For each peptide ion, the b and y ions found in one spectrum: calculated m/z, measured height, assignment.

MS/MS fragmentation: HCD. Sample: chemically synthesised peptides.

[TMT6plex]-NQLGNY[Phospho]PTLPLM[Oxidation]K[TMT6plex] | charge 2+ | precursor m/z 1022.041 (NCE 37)
344.213:6299 "b1"
376.276:5601 "y1"
472.272:10000 "b2"
523.311:1100 "y2"
585.356:5898 "b3"
636.395:200 "y3"
642.377:2500 "b4"
733.448:4299 "y4"
756.420:4800 "b5"
846.532:400 "y5"
999.450:2900 "b6"
1044.632:800 "y7"
1197.550:400 "b8"
1310.634:1000 "b9"
1458.727:200 "y10"

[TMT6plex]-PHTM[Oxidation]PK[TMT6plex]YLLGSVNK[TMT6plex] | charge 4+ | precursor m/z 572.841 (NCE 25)
245.663:600 "y2^2+"
283.168:200 "b3^2+"
295.197:800 "y3^2+"
338.713:500 "y4^2+"
356.686:1400 "b4^2+"
367.224:500 "y5^2+"
376.276:2500 "y1"
389.563:900 "b6^3+"
423.766:400 "y6^2+"
443.918:3701 "b7^3+"
464.282:500 "b2"
481.613:7998 "b8^3+"
490.319:10000 "y2"
519.307:6499 "b9^3+"
526.332:1801 "y10^3+"
538.314:3201 "b10^3+"
561.840:300 "y8^2+"
565.330:200 "b3"
567.325:4299 "b11^3+"
583.841:300 "b6^2+"
589.387:1801 "y3"
600.348:1000 "b12^3+"
638.362:900 "b13^3+"
665.373:500 "b7^2+"
676.419:1500 "y4"
712.365:300 "b4"
721.915:1500 "b8^2+"
733.441:4900 "y5"
778.457:2000 "b9^2+"
788.995:1500 "y10^2+"
806.968:1700 "b10^2+"
846.525:1899 "y6"
850.484:1700 "b11^2+"
862.513:100 "y11^2+"
900.018:700 "b12^2+"
959.609:400 "y7"
1122.672:200 "y8"

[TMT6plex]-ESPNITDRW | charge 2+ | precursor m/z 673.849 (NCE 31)
205.097:1000 "y1"
359.213:4500 "b1"
361.198:9102 "y2"
446.245:3301 "b2"
476.225:600 "y3"
571.804:4700 "b8^2+"
577.273:600 "y4"
657.341:5200 "b4"
770.425:3799 "b5"
804.400:500 "y6"
871.472:2100 "b6"
901.453:3501 "y7"
986.499:10000 "b7"
988.485:6201 "y8"

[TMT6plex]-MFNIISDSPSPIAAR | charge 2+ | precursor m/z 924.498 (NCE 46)
175.119:5898 "y1"
246.156:800 "y2"
317.193:1000 "y3"
361.211:7700 "b1"
430.277:200 "y4"
508.279:4399 "b2"
527.330:1600 "y5"
614.362:300 "y6"
622.322:10000 "b3"
711.415:1400 "y7"
735.406:4199 "b4"
798.447:5400 "y8"
848.490:1300 "b5"
913.474:300 "y9"
935.522:300 "b6"
1000.506:500 "y10"
1050.549:1100 "b7"
1113.590:400 "y11"
1137.581:400 "b8"
1226.674:100 "y12"
1340.717:100 "y13"

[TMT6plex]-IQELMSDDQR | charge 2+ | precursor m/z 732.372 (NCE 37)
175.119:1500 "y1"
303.178:10000 "y2"
343.254:1600 "b1"
418.204:1300 "y3"
471.313:1100 "b2"
533.231:100 "y4"
600.355:2500 "b3"
620.263:200 "y5"
713.440:1899 "b4"
751.304:300 "y6"
844.480:1000 "b5"
864.388:600 "y7"
931.512:300 "b6"
993.431:300 "y8"
1046.539:900 "b7"
1121.489:700 "y9"
1161.566:2000 "b8"